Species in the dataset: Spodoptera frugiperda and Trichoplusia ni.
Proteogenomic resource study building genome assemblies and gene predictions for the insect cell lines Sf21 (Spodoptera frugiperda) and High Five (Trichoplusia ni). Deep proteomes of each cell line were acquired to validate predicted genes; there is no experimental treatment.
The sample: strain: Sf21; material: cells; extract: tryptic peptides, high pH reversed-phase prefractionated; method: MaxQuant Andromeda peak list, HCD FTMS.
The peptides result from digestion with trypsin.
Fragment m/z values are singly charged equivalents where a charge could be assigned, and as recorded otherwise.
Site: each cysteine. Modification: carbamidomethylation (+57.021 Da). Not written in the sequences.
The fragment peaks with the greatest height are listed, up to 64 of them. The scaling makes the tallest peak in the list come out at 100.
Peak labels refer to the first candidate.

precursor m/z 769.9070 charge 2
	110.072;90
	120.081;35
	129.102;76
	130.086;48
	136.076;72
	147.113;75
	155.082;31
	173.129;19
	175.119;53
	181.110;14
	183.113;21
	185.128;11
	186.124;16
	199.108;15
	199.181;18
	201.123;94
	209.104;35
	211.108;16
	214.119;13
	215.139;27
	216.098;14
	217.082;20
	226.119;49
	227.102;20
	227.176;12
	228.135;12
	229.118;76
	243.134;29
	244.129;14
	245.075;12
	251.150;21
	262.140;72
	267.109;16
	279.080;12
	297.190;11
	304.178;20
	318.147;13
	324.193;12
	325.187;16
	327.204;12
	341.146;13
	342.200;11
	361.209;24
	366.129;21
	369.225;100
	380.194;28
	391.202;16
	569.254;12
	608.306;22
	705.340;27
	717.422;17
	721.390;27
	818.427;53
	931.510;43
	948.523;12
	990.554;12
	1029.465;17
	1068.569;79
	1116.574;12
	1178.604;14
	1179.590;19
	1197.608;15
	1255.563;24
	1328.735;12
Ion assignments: 110.072 imm H, 129.102 y1-H2O, 130.086 y1-NH3, 147.113 y1, 199.181 int. LL-CO, 201.123 a2, 211.108 b2-H2O, 215.139 int. LE-CO, 216.098 int. NT, 227.176 int. LL, 228.135 int. LN, 229.118 b2, 243.134 int. LE, 244.129 y2-H2O, 251.150 int. HL, 262.140 y2, 267.109 int. EH, 324.193 b3-H2O, 342.200 b3, 361.209 y3, 380.194 int. LEH, 608.306 b5, 705.340 y6, 721.390 b6, 818.427 y7, 931.510 y8, 948.523 b8, 1068.569 y9, 1178.604 b10, 1179.590 y10-H2O, 1197.608 y10
Possible peptides:
* EVLEHLLNTEVDK: confident
Mods: none; Error: +0.4 ppm; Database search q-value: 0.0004; Protein match: SFRICE_014381 (LOC118264435, A0A2H1WTJ1); Position in protein: 497-509; Organism: Spodoptera frugiperda; Neutral mass: 1537.799 Da